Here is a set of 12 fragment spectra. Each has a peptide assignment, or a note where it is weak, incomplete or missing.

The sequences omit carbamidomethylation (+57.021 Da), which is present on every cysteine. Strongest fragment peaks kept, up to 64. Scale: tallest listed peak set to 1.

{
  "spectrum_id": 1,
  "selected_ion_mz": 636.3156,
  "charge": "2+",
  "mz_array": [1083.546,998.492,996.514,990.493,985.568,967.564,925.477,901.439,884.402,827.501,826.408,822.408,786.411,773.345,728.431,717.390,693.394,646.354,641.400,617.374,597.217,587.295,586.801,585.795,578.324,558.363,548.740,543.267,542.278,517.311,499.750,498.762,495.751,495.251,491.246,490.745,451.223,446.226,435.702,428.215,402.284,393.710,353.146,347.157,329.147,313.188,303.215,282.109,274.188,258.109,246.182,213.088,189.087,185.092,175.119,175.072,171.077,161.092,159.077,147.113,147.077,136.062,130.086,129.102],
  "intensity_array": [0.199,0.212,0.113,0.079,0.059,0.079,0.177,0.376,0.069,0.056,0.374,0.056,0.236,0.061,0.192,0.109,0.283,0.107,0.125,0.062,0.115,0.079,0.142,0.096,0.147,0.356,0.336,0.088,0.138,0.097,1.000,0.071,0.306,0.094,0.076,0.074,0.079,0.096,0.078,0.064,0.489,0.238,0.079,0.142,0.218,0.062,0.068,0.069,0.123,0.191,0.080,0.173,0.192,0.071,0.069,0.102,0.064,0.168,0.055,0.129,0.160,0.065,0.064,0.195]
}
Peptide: TSSAVST(+79.97)PSKVK
Reliability: probable
Fragment ions:
y1-H2O+: 129.102
y1-NH3+: 130.086
y1+: 147.113
a2+: 161.092
b2-H2O+: 171.077
b2+: 189.087
y2+: 246.182
b3-H2O+: 258.109
int PSK: 313.188
b4-H2O+: 329.147
b4+: 347.157
b5-H2O+: 428.215
b5+: 446.226
y9++: 498.762
y10++: 542.278
y5+: 558.363
y11++: 585.795
y6-H3PO4+: 641.400
y7-H3PO4+: 728.431
y7+: 826.408
y8-H3PO4+: 827.501
y8+: 925.477
y10-H3PO4+: 985.568
y9+: 996.514
y10+: 1083.546

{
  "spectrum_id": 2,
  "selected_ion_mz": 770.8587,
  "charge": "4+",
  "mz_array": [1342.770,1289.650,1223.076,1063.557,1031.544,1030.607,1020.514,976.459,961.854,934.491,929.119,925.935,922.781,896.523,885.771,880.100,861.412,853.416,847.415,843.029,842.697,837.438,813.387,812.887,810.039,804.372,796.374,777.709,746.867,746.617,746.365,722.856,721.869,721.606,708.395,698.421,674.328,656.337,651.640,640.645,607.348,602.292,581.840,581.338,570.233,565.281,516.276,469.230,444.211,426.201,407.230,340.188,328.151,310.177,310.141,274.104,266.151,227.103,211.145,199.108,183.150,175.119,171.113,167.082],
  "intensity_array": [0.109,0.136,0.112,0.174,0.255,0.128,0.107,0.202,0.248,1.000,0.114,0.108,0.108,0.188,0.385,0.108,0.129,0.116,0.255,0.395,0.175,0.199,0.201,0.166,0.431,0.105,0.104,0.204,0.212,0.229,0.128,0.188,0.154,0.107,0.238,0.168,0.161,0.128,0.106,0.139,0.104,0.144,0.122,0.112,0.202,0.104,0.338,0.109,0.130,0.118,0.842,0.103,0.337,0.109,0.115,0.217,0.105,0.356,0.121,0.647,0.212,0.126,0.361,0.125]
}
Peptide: unidentified

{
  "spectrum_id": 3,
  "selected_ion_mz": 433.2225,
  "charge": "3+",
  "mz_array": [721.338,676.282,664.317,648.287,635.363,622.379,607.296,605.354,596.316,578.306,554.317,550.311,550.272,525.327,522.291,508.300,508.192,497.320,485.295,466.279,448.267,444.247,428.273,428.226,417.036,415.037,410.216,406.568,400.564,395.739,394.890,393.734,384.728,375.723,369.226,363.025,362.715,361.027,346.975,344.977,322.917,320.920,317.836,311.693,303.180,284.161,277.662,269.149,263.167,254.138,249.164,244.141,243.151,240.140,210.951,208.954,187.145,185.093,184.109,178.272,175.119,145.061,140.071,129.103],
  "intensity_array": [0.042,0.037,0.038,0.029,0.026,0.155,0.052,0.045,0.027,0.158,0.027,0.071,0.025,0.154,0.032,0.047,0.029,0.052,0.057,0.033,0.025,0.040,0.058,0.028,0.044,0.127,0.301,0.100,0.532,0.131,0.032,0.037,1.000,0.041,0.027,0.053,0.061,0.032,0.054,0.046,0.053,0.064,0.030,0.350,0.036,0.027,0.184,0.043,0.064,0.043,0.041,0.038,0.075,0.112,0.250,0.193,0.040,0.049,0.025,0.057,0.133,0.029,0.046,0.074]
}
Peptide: RSPS(+79.97)PAPPPRR
Reliability: probable
Alternative assignments: RS(+79.97)PSPAPPPRR (outside chance)
The doubt is over which residue is modified.
Fragment ions, taking the likeliest candidate:
y1+: 175.119
b2+: 244.141
b5-H3PO4++: 254.138
y4++: 263.167
y5-NH3++: 303.180
y5++: 311.693
y7++: 395.739
precursor-H3PO4+++: 400.564
b4-H3PO4+: 410.216
y3+: 428.273
int PPPR: 448.267
b4+: 508.192
y4-NH3+: 508.300
y10-H3PO4++: 522.291
y4+: 525.327
b6-H3PO4+: 578.306
y5-NH3+: 605.354
y5+: 622.379
a6+: 648.287
b6+: 676.282

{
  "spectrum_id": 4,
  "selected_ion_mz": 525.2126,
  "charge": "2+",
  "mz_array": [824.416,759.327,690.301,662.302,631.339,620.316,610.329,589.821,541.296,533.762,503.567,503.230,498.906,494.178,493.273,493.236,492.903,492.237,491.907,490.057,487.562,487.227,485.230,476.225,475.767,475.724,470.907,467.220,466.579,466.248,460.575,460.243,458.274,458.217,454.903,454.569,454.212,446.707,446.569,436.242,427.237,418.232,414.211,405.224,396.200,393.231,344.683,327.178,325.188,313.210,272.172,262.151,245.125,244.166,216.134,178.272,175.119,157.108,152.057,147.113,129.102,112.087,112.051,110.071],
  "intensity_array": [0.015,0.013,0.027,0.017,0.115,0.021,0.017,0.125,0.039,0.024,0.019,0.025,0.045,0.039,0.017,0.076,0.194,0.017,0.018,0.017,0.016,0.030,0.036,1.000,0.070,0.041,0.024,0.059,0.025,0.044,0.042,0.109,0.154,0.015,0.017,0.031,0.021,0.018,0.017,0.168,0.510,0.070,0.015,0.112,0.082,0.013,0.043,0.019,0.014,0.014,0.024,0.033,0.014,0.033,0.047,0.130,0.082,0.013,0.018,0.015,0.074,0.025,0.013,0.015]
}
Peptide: S(+79.97)RTS(+79.97)PVSR
Reliability: probable
Alternative assignments: SRT(+79.97)S(+79.97)PVSR (outside chance)
The doubt is over which residue is modified.
Fragment ions, taking the likeliest candidate:
R-NH3 immonium: 112.087
y1-H2O+: 157.108
y1+: 175.119
y2-NH3+: 245.125
y2+: 262.151
b3-H3PO4+: 327.178
y4+: 458.274
precursor-H3PO4++: 476.225
b4-H3PO4+: 494.178
b6-H3PO4+: 690.301

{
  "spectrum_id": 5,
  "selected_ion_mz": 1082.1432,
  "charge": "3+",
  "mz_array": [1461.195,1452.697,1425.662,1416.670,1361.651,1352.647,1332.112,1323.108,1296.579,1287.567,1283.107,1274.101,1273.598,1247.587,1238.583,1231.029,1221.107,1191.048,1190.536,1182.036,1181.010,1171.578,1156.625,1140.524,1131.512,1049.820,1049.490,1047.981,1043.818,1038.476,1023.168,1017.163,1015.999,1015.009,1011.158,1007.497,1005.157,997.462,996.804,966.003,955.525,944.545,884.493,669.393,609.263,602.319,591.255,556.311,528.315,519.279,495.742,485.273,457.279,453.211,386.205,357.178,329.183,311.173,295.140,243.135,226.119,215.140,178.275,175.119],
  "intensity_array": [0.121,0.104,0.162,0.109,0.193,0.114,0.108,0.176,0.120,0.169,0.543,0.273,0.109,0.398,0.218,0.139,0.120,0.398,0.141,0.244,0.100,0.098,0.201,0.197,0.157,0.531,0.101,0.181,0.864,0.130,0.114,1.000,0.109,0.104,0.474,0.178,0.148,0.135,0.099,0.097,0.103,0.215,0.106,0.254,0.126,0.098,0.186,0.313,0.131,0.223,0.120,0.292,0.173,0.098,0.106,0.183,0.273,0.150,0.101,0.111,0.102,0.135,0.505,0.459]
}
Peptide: not identified

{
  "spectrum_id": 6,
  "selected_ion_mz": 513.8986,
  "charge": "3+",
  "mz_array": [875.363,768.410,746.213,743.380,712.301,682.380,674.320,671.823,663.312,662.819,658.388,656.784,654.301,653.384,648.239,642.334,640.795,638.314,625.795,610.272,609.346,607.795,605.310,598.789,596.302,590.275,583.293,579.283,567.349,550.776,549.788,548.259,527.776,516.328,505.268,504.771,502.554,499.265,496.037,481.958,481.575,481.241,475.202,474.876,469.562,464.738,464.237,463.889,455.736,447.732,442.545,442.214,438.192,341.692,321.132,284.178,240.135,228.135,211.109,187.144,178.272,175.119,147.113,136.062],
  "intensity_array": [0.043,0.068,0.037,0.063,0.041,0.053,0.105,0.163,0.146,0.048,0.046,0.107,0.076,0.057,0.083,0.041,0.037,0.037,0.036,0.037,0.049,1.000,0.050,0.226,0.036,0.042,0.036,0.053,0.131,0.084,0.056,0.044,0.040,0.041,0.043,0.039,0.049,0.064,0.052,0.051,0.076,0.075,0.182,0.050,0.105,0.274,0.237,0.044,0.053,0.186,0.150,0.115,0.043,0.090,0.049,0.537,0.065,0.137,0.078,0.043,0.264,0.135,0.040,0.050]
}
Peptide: VQGGHS(+79.97)PDDHRVR
Reliability: secure
Fragment ions:
y1+: 175.119
b2-NH3+: 211.109
b2+: 228.135
y4++: 284.178
y5++: 341.692
b9-H3PO4++: 438.192
y7++: 447.732
precursor-H3PO4+++: 481.241
precursor-H3PO4+++ isotope: 481.575
b6-H3PO4+: 548.259
y9-H3PO4++: 550.776
y4+: 567.349
y10-H3PO4++: 579.283
y11-H3PO4++: 607.795
y11++: 656.784
y12-H3PO4++: 671.823
y5+: 682.380
y12-NH3++: 712.301
b9-H3PO4+: 875.363

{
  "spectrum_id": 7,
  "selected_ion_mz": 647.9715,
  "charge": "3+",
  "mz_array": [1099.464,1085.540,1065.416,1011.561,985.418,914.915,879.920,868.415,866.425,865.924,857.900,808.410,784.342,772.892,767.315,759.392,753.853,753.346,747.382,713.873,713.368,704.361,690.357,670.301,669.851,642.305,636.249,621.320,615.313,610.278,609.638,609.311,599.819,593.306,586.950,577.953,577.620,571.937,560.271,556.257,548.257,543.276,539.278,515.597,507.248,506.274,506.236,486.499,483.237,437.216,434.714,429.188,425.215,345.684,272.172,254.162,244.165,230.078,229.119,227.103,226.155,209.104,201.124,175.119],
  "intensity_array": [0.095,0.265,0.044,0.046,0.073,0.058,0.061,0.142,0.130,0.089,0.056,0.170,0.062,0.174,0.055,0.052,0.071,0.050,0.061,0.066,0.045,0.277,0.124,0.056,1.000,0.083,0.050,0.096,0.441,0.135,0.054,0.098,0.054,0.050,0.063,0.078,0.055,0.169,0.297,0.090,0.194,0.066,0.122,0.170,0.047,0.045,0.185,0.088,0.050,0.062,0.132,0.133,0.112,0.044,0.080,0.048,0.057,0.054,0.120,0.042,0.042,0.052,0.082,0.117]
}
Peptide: LDAHS(+79.97)PRPSGPGPSSFPR
Reliability: secure
Fragment ions:
y1+: 175.119
a2+: 201.124
int AH: 209.104
b2+: 229.119
y2-H2O+: 254.162
y2+: 272.172
y6++: 345.684
b7++: 429.188
b4+: 437.216
b5-H3PO4+: 506.236
y4+: 506.274
b5-H3PO4+ isotope: 507.248
y11++: 543.276
y15+++: 548.257
y16+++: 571.937
y5+: 593.306
y17+++: 610.278
precursor-H3PO4+++: 615.313
y12++: 621.320
y13++: 669.851
y6+: 690.357
y14-H3PO4++: 704.361
y7+: 747.382
y14++: 753.346
y14++ isotope: 753.853
b7-H3PO4+: 759.392
y15-H3PO4++: 772.892
y16-H3PO4++: 808.410
y17-H3PO4++: 865.924
y17-H3PO4++ isotope: 866.425
y17++: 914.915
y11+: 1085.540

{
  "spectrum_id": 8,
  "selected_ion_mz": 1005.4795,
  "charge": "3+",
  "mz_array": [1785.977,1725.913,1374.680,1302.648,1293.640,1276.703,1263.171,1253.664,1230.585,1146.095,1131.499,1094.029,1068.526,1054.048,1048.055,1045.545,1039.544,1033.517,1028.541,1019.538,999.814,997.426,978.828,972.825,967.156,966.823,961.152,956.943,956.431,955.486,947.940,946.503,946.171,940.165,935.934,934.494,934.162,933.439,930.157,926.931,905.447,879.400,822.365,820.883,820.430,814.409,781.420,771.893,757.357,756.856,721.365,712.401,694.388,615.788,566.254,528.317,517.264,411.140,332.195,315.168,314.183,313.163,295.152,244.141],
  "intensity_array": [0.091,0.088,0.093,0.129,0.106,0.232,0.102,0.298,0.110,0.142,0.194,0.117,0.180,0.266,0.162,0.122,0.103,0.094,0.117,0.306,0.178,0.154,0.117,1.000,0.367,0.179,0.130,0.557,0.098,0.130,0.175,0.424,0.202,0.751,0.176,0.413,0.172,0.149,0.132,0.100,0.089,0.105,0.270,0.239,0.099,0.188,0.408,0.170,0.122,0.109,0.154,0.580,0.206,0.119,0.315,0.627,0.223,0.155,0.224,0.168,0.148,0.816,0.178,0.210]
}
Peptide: RSS(+79.97)PSARPPDVPGQQPQAAKS(+79.97)PSPVQGK
Reliability: favoured
Alternative assignments: RSS(+79.97)PSARPPDVPGQQPQAAKSPS(+79.97)PVQGK (outside chance)
The doubt is over which residue is modified.
Fragment ions, taking the likeliest candidate:
b2+: 244.141
b3-H3PO4+: 313.163
y3-H2O+: 314.183
y3-NH3+: 315.168
y3+: 332.195
b3+: 411.140
b10-H3PO4++: 517.264
y5+: 528.317
b10++: 566.254
b11++: 615.788
y7-H2O+: 694.388
y7+: 712.401
b14++: 756.856
b14++ isotope: 757.357
b15-H3PO4++: 771.893
y8-H3PO4+: 781.420
b16-H3PO4++: 820.430
b15++: 820.883
b7+: 822.365
y8+: 879.400
b17++: 933.439
b19-H3PO4++: 955.486
precursor-H3PO4+++: 972.825
precursor-NH3+++: 999.814
b20-H3PO4++: 1019.538
b10-H3PO4+: 1033.517
y21-H3PO4++: 1048.055
b20++: 1068.526
b10+: 1131.499
y25-H3PO4++: 1253.664
y13-H3PO4+: 1276.703
y25-H2O++: 1293.640
y25++: 1302.648
y13+: 1374.680
y18-H3PO4+: 1785.977

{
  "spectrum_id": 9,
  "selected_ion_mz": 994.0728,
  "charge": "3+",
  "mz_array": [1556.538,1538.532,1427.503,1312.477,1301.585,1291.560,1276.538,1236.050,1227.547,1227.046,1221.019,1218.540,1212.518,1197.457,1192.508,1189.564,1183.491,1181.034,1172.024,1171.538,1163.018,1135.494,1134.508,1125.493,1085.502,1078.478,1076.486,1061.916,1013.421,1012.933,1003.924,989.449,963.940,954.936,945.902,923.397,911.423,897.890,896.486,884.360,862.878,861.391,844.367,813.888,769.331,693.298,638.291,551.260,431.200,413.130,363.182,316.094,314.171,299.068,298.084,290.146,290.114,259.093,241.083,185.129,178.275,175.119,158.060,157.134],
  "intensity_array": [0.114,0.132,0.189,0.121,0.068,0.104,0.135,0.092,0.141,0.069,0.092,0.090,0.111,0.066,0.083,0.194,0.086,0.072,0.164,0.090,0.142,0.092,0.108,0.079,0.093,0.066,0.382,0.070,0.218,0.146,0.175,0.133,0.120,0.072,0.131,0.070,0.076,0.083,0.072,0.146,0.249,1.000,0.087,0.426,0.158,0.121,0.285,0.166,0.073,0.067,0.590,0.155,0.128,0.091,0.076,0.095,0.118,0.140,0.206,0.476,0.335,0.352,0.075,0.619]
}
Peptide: no reliable match

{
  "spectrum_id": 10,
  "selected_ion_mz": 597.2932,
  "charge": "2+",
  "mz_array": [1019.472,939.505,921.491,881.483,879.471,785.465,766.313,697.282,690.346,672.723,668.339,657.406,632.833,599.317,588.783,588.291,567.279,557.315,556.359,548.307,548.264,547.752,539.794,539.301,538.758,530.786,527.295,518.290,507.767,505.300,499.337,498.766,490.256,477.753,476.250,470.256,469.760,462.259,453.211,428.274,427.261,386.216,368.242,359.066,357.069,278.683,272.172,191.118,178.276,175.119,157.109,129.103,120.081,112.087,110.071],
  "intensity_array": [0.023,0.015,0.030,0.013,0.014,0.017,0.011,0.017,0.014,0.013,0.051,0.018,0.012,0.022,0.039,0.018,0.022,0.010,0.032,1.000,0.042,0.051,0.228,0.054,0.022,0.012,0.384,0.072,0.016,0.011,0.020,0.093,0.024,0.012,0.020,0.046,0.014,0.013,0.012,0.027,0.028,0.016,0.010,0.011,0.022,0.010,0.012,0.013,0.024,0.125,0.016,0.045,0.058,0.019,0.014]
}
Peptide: not identified

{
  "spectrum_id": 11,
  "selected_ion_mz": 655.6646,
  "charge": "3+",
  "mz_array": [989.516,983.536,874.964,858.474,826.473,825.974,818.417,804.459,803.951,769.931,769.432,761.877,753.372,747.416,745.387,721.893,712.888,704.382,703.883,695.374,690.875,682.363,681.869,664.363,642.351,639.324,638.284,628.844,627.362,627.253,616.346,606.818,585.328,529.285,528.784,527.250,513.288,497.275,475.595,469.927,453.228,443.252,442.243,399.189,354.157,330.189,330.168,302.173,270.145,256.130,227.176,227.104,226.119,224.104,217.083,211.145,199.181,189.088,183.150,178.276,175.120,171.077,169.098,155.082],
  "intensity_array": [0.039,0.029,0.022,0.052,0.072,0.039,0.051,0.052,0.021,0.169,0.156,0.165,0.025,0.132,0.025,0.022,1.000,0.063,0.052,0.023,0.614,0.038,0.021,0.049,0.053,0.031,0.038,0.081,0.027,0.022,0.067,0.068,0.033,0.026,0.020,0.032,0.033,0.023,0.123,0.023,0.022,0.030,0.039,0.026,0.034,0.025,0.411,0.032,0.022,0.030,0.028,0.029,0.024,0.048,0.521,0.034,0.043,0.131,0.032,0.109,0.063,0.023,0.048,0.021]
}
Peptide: SEILPASLQS(+79.97)ATARPTSR
Reliability: uncertain
Alternative assignments: SEILPASLQSATARPTS(+79.97)R (outside chance); SEILPASLQSAT(+79.97)ARPTSR (outside chance); SEILPASLQSATARPT(+79.97)SR (outside chance)
The doubt is over which residue is modified.
Fragment ions, taking the likeliest candidate:
int PA: 169.098
y1+: 175.120
int LP-CO: 183.150
a2+: 189.088
int IL-CO: 199.181
int LP: 211.145
b2+: 217.083
int IL: 227.176
int PAS: 256.130
a3+: 302.173
b3+: 330.168
y4-H2O+: 442.243
b4+: 443.252
int PASLQ: 497.275
y10-H3PO4++: 528.784
y10-H3PO4++ isotope: 529.285
y11-H3PO4++: 585.328
y12-H3PO4++: 628.844
y13-H3PO4++: 664.363
b14-H3PO4++: 704.382
y14-H3PO4++: 712.888
b14++: 753.372
y14++: 761.877
y15-H3PO4++: 769.432
y15-H3PO4++ isotope: 769.931
y15++: 818.417
y16-H3PO4++: 825.974
y16-H3PO4++ isotope: 826.473
y16++: 874.964

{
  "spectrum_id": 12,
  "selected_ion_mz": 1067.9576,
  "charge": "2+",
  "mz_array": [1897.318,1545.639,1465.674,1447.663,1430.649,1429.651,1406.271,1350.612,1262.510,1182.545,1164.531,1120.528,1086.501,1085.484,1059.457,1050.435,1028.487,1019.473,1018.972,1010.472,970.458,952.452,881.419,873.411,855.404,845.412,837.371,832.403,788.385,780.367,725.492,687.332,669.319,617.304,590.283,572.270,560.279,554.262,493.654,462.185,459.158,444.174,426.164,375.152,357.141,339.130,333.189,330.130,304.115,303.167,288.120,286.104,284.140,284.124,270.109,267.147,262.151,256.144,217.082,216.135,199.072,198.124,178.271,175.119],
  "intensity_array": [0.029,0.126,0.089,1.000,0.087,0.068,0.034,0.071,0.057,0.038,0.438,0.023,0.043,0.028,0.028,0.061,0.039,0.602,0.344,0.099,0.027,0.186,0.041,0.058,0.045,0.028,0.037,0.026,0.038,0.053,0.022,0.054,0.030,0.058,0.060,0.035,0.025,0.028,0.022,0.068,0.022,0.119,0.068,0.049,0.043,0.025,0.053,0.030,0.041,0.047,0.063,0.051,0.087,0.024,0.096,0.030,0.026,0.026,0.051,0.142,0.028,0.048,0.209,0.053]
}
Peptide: ASESSKPWPDATYGTGS(+79.97)ASR
Reliability: favoured
Alternative assignments: ASESSKPWPDATYGT(+79.97)GSASR (outside chance)
The doubt is over which residue is modified.
Fragment ions, taking the likeliest candidate:
y1+: 175.119
int SK-H2O: 198.124
int SE-H2O: 199.072
int SK: 216.135
int SE: 217.082
int PW-CO: 256.144
y2+: 262.151
b3-H2O+: 270.109
int PDA: 284.124
int PW: 284.140
int SES-H2O: 286.104
b3+: 288.120
int SSK: 303.167
int SES: 304.115
y3+: 333.189
b4-H2O+: 357.141
b4+: 375.152
b5-H2O+: 444.174
b5+: 462.185
y6-H3PO4+: 560.279
b6-H2O+: 572.270
b6+: 590.283
y7-H3PO4+: 617.304
b7-H2O+: 669.319
b7+: 687.332
y8-H3PO4+: 780.367
y15-H3PO4++: 788.385
y15++: 837.371
a8+: 845.412
b8-H2O+: 855.404
b8+: 873.411
y9-H3PO4+: 881.419
b9-H2O+: 952.452
b9+: 970.458
precursor-H3PO4++: 1018.972
precursor-H3PO4++ isotope: 1019.473
y10+: 1050.435
b10+: 1085.484
y12-H3PO4+: 1164.531
y12+: 1262.510
y13-H3PO4+: 1350.612
y14-H3PO4+: 1447.663
y14+: 1545.639

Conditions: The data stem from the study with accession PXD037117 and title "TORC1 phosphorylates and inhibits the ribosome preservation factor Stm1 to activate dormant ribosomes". The study's record names Saccharomyces cerevisiae and Homo sapiens. Spectrometer: Orbitrap Fusion Lumos.